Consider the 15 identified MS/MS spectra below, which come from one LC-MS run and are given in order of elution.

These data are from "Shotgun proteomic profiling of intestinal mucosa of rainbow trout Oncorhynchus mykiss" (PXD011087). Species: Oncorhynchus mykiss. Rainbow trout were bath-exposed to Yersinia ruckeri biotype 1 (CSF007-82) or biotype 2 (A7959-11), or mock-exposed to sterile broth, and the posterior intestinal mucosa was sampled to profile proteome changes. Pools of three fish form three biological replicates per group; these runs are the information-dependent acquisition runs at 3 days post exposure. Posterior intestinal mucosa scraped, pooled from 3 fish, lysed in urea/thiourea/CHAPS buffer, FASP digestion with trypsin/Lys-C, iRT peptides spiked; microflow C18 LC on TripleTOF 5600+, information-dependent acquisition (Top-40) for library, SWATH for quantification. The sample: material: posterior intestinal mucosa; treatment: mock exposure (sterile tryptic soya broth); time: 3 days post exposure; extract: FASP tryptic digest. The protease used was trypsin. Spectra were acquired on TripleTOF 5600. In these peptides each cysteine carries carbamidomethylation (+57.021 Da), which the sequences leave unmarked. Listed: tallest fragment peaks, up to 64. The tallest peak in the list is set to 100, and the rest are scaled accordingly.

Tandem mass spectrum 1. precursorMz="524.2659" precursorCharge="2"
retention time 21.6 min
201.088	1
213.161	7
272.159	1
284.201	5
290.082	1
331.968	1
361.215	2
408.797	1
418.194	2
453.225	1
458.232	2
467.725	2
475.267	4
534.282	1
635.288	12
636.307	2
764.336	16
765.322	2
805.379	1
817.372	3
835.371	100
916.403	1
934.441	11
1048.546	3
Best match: IVAECNSVR (99%)
Mods: only the fixed ones
Molecular formula: C42H74N14O15S
Theoretical neutral mass: 1046.5179 Da
Error: -0.6 ppm
Matched intensity: 91%
Ion assignments: 835.371 y7, 764.336 y6, 635.288 y5, 934.441 y8, 213.161 b2, 284.201 b3, 475.267 y4, 817.372 y7-H2O, 418.194 y7++, 458.232 y4-NH3, 361.215 y3, 467.725 y8++, 201.088 int. AE, 290.082 int. EC

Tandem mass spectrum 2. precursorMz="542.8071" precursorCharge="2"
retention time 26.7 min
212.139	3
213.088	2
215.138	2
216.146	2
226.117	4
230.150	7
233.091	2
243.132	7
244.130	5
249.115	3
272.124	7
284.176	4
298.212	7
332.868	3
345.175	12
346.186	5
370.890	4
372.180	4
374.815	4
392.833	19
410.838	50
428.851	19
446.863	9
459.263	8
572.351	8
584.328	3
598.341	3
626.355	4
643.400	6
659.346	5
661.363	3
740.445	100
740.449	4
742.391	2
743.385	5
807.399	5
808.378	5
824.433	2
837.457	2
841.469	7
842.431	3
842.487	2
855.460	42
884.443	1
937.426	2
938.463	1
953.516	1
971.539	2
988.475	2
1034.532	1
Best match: TKDPAILGNR (99%)
Mods: none
Molecular formula: C46H81N15O15
Theoretical neutral mass: 1083.6037 Da
Error: -3.7 ppm
Matched intensity: 51%
Ion assignments: 740.445 y7, 855.460 y8, 345.175 b3, 459.263 y4, 572.351 y5, 230.150 b2, 298.212 int. AIL, 643.400 y6, 244.130 int. KD, 346.186 y3, 626.355 b6, 212.139 b2-H2O, 213.088 int. DP, 837.457 y8-H2O

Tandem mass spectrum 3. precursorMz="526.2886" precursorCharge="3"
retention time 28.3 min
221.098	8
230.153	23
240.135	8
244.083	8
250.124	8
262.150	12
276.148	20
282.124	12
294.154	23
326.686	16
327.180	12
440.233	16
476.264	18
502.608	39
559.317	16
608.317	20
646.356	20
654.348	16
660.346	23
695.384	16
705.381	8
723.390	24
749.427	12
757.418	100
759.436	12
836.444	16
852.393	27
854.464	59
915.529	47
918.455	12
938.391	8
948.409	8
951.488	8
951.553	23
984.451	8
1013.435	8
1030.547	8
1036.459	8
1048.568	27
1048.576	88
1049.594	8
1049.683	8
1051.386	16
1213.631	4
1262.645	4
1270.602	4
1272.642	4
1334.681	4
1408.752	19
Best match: APMTKPPPPTGNLQK (90%)
Mods: none
Molecular formula: C70H117N19O20S
Theoretical neutral mass: 1575.8443 Da
Error: -0.2 ppm
Matched intensity: 49%
Ion assignments: 757.418 y7, 1048.576 y10, 854.464 y8, 502.608 y14+++, 723.390 b7, 608.317 b6-H2O, 1408.752 y13, 476.264 y9++, 559.317 y5, 695.384 a7, 836.444 y8-H2O, 282.124 b3-H2O, 1030.547 y10-H2O, 705.381 b7-H2O

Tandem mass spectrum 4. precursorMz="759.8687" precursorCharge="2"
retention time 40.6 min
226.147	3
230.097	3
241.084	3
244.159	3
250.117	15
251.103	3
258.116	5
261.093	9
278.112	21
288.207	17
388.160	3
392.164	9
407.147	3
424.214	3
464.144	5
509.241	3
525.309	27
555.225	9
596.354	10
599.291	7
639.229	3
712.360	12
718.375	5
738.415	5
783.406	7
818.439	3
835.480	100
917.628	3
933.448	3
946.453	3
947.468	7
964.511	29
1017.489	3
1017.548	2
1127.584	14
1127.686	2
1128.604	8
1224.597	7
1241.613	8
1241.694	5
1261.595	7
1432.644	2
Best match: NYNYEPAAAPGPVR (99%)
Mods: none
Molecular formula: C68H99N19O21
Theoretical neutral mass: 1517.7263 Da
Error: -2.3 ppm
Matched intensity: 64%
Ion assignments: 835.480 y9, 964.511 y10, 525.309 y5, 278.112 b2, 250.117 a2, 1127.584 y11, 596.354 y6, 392.164 b3, 555.225 b4, 1241.613 y12, 1224.597 y12-NH3, 738.415 y8, 818.439 y9-NH3

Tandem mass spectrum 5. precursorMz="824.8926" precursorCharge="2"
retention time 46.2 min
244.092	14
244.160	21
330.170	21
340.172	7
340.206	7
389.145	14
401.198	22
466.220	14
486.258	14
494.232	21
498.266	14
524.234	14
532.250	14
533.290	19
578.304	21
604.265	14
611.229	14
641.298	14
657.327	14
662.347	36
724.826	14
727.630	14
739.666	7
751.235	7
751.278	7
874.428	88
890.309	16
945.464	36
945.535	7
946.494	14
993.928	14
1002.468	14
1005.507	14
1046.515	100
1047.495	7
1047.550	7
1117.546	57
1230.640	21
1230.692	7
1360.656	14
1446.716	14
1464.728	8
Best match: MASELATAPDESLTGR (90%)
Mods: none
Molecular formula: C67H113N19O27S
Theoretical neutral mass: 1647.7774 Da
Error: -4.1 ppm
Matched intensity: 45%
Ion assignments: 1046.515 y10, 874.428 y8, 1117.546 y11, 945.464 y9, 662.347 y6, 1230.640 y12, 532.250 b5, 1446.716 y14

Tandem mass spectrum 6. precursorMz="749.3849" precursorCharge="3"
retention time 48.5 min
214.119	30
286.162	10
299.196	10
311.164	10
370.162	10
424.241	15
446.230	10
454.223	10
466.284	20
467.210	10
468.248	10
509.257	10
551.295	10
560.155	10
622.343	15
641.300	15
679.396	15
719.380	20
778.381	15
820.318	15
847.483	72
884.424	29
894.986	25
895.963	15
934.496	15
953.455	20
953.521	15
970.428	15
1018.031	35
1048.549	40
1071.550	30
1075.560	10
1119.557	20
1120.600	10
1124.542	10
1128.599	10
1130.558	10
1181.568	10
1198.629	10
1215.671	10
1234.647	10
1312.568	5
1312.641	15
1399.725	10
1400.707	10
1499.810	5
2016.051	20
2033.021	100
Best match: NVDETGLREIANSPANVYRK (90%)
Mods: none
Molecular formula: C95H156N30O33
Theoretical neutral mass: 2245.1451 Da
Error: -5.4 ppm
Matched intensity: 48%
Ion assignments: 2033.021 y18, 847.483 y7, 1048.549 y9, 214.119 b2, 894.986 y16++, 466.284 y3, 2016.051 y18-NH3, 424.241 y7++, 679.396 y5, 934.496 y8, 1312.641 b12, 1198.629 b11, 551.295 y10-H2O++, 1181.568 b11-NH3, 1215.671 y11-NH3, 1499.810 y13-H2O

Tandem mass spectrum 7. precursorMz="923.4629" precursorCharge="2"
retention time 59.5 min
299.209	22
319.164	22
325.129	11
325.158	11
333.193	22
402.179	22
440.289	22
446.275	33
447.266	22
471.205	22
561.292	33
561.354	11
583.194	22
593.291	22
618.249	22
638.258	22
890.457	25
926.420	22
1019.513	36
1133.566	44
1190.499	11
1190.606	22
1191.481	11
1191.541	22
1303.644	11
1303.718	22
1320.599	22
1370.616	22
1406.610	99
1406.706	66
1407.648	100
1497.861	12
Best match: GVGIISEGNETVEDIASR (90%)
Mods: none
Molecular formula: C76H128N22O31
Theoretical neutral mass: 1844.9116 Da
Error: -0.2 ppm
Matched intensity: 24%
Ion assignments: 1133.566 y10, 1019.513 y9, 446.275 y4, 561.292 y5, 890.457 y8, 333.193 y3, 440.289 b5

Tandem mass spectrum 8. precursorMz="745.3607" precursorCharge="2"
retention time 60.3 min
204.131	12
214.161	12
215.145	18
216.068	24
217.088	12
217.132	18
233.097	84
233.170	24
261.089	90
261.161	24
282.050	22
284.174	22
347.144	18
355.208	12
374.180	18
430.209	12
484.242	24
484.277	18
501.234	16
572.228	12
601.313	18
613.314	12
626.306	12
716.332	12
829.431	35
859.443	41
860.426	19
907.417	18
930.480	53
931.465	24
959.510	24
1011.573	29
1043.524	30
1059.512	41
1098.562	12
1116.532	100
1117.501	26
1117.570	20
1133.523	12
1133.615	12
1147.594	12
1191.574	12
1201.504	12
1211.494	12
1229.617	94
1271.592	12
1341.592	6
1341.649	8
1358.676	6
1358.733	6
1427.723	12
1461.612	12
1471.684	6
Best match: MELGEALFDEAHK (90%)
Mods: none
Molecular formula: C65H100N16O22S
Theoretical neutral mass: 1488.6919 Da
Error: +10.0 ppm
Matched intensity: 50%
Protein match: glutathione transferase (gstt1a, A0A060WR63)
Ion assignments: 1116.532 y10, 1229.617 y11, 261.089 b2, 233.097 a2, 930.480 y8, 859.443 y7, 1059.512 y9, 1117.501 b10-H2O, 261.161 int. LF, 284.174 y2, 374.180 b3, 355.208 y3, 1341.649 y12-NH3, 1358.676 y12

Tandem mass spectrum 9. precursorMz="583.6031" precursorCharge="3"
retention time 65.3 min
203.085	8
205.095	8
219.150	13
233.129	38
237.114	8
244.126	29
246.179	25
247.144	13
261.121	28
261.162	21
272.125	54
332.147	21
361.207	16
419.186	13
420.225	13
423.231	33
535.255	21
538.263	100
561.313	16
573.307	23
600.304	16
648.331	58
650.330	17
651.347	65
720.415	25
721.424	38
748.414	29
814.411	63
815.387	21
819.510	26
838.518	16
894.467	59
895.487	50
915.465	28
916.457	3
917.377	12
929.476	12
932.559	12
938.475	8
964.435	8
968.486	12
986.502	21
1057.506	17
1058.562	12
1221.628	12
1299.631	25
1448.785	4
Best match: GVDCPYAATYIDTFR (99%)
Mods: only the fixed ones
Molecular formula: C78H113N19O25S
Theoretical neutral mass: 1747.7876 Da
Error: -0.1 ppm
Matched intensity: 42%
Ion assignments: 538.263 y4, 651.347 y5, 814.411 y6, 272.125 b3, 423.231 y3, 244.126 a3, 261.121 y4-NH3++, 915.465 y7, 1299.631 y11-H2O, 986.502 y8, 650.330 y11-H2O++, 917.377 b9-H2O, 968.486 y8-H2O

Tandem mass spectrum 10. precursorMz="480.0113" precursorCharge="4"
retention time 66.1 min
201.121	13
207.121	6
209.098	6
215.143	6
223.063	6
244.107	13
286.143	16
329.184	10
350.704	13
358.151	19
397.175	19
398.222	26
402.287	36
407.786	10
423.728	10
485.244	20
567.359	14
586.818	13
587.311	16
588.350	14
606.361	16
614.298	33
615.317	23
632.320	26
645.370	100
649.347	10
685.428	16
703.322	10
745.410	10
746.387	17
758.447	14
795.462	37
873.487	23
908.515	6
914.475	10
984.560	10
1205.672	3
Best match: FLHSFIEGLDIGADKVR (99%)
Mods: none
Molecular formula: C88H137N23O25
Theoretical neutral mass: 1916.0156 Da
Error: +0.3 ppm
Matched intensity: 51%
Ion assignments: 645.370 y6, 402.287 y3, 614.298 b5-H2O, 632.320 b5, 398.222 b3, 873.487 y8, 485.244 b4, 286.143 int. GLD, 588.350 y5, 758.447 y7, 586.818 y11++, 745.410 b6

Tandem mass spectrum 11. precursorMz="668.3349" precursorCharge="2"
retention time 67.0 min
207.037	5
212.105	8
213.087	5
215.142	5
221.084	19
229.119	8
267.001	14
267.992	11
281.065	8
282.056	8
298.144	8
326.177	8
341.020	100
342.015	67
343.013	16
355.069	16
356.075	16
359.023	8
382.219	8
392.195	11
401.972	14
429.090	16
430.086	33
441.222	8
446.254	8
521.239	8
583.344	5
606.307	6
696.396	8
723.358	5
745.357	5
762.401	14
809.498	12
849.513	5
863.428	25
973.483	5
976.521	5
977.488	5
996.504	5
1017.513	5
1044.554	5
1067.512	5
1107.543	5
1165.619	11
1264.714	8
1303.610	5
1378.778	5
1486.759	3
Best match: LDMLTQLEGGMK (90%)
Mods: none
Molecular formula: C56H98N14O19S2
Theoretical neutral mass: 1334.6574 Da
Error: -1.6 ppm
Matched intensity: 11%
Ion assignments: 863.428 y8, 392.195 y4, 521.239 y5, 229.119 b2, 745.357 y7-NH3, 976.521 y9, 1107.543 y10

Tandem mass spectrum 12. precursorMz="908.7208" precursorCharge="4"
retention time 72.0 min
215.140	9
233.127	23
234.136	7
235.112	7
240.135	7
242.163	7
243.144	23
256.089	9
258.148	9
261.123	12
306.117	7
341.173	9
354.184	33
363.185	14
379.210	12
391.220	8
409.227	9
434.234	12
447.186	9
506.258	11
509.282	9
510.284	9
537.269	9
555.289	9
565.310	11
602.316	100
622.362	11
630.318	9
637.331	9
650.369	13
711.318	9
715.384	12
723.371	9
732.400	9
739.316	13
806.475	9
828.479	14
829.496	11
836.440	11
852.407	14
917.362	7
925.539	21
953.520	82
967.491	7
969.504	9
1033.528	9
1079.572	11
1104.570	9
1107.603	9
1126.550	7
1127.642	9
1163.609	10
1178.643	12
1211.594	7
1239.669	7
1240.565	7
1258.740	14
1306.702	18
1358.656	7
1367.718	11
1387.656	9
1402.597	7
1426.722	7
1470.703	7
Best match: LQHGTIVGFPGAQPYEGSLLEAQCHILIPAASEK (90%)
Mods: only the fixed ones
Molecular formula: C163H255N43O49S
Theoretical neutral mass: 3630.8505 Da
Error: +1.0 ppm
Matched intensity: 41%
Ion assignments: 602.316 y6, 953.520 b9, 1306.702 b13, 363.185 y3, 828.479 y8, 650.369 b6, 1178.643 b12, 379.210 b3, 1163.609 y21++, 447.186 int. PYEG, 1033.528 b20++, 258.148 y2-H2O, 509.282 a5, 537.269 b5, 732.400 b7-NH3, 1107.603 b11, 240.135 int. PAA

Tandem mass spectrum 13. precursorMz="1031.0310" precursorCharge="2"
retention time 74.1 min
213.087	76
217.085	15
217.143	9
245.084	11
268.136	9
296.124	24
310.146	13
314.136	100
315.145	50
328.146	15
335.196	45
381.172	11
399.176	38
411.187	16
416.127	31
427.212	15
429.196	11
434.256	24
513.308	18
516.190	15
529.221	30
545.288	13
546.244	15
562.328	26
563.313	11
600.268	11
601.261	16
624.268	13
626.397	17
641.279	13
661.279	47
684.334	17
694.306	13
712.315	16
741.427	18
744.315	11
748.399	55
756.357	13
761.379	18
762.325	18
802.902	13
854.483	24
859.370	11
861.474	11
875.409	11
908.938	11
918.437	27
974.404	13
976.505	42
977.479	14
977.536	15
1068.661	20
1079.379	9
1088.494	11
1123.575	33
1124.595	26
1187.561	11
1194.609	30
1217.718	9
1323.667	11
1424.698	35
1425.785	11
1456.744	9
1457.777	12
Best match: LLPDTPTEAFDIWQVSTK (99%)
Mods: none
Molecular formula: C95H145N21O30
Theoretical neutral mass: 2060.0466 Da
Error: +0.4 ppm
Matched intensity: 34%
Ion assignments: 748.399 y6, 661.279 int. PTEAFD, 335.196 y3, 976.505 y8, 1424.698 y12, 1123.575 y9, 1194.609 y10, 562.328 y5, 434.256 y4, 761.379 y13++, 411.187 int. PDTP, 328.146 int. PTE, 802.902 y14-H2O++, 545.288 y5-NH3, 1323.667 y11, 861.474 y7, 908.938 y16-H2O++, 429.196 int. TPTE

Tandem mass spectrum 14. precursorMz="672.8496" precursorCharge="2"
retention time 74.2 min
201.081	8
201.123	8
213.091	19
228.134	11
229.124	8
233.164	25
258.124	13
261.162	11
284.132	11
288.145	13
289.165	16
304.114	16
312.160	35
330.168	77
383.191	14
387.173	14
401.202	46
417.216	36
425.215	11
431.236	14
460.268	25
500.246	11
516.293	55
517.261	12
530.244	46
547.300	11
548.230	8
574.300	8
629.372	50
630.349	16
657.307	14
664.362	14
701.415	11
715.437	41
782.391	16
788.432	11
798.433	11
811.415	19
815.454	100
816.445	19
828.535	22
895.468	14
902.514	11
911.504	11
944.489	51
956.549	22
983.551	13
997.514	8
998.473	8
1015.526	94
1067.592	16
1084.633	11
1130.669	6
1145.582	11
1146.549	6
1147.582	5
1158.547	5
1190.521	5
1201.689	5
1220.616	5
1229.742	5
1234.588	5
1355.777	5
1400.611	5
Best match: [+42.0106]-TSVAEWLVQNR (99%)
Mods: acetylation on the N-terminus
Molecular formula: C59H93N17O19
Theoretical neutral mass: 1343.6834 Da
Error: +1.0 ppm
Matched intensity: 54%
Ion assignments: 815.454 y6, 1015.526 y8, 330.168 b3, 516.293 y4, 944.489 y7, 629.372 y5, 530.244 b5, 401.202 b4, 417.216 y3, 312.160 b3-H2O, 213.091 b2-H2O, 289.165 y2, 383.191 b4-H2O, 228.134 int. VQ, 500.246 int. AEWL, 798.433 y6-NH3, 997.514 y8-H2O

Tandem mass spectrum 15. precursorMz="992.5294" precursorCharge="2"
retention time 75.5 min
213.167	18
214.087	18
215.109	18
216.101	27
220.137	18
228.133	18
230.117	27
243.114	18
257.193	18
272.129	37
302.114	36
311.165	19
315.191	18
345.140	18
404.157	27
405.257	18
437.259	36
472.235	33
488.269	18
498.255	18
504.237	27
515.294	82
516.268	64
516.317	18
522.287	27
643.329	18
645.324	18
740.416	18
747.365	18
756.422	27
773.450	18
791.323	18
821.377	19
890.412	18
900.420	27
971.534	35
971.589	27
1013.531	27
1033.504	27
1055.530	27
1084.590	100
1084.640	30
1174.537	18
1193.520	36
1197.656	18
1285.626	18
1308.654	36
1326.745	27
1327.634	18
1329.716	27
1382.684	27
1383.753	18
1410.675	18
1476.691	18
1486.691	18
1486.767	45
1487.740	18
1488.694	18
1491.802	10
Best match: DGVILCELINTLQPGSVR (90%)
Mods: only the fixed ones
Molecular formula: C85H146N24O28S
Theoretical neutral mass: 1983.0459 Da
Error: -0.8 ppm
Matched intensity: 25%
Ion assignments: 1084.590 y10, 515.294 y5, 1486.767 y13, 272.129 b3, 971.534 y9, 1326.745 y12, 756.422 y7, 1013.531 b9